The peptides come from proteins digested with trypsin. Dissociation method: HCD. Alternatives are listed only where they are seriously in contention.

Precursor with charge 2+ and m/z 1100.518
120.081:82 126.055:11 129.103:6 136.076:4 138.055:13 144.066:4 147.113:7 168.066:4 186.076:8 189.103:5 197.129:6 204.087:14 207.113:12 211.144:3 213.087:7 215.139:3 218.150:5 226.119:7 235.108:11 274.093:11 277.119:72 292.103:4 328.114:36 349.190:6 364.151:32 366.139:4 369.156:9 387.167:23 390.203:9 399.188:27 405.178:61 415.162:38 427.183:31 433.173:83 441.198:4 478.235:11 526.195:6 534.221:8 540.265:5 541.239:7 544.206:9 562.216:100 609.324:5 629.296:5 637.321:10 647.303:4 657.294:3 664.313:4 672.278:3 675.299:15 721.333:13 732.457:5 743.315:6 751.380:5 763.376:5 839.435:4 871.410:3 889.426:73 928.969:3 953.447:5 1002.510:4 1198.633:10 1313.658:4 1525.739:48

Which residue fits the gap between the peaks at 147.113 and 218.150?
The two peaks differ by 71.037; this matches alanine (A), residue mass 71.037.

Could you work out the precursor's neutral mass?
(m/z − 1.00728) × 2 = 2199.021 Da.

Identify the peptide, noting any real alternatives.
* [Gln->pyro-Glu]-QSSFEIPDDVPLPAGWEMAK	99%

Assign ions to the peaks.
147.113 is y1, 218.150 is y2, 349.190 is y3, 478.235 is y4, 664.313 is y5, 721.333 is y6, 889.426 is y8, 1002.510 is y9, 1198.633 is y11, 1313.658 is y12, 1525.739 is y14, 763.376 is y14++, 433.173 is b4, 562.216 is b5, 675.299 is b6, 129.103 is y1-H2O, 871.410 is y8-H2O, 415.162 is b4-H2O, 544.206 is b5-H2O, 657.294 is b6-H2O, 405.178 is a4, 534.221 is a5, 647.303 is a6, 197.129 is internal VP, 207.113 is internal SF-CO, 211.144 is internal IP, 213.087 is internal PD, 226.119 is internal PAG, 235.108 is internal SF, 277.119 is internal FE, 328.114 is internal PDD, 364.151 is internal SFE, 390.203 is internal FEI, 427.183 is internal PDDV, 441.198 is internal IPDD, 541.239 is internal PAGWE, 637.321 is internal PDDVPL, 672.278 is internal PAGWEM, 120.081 is Imm-F

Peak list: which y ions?
y1, y2, y3, y4, y5, y6, y8, y9, y11, y12 and y14.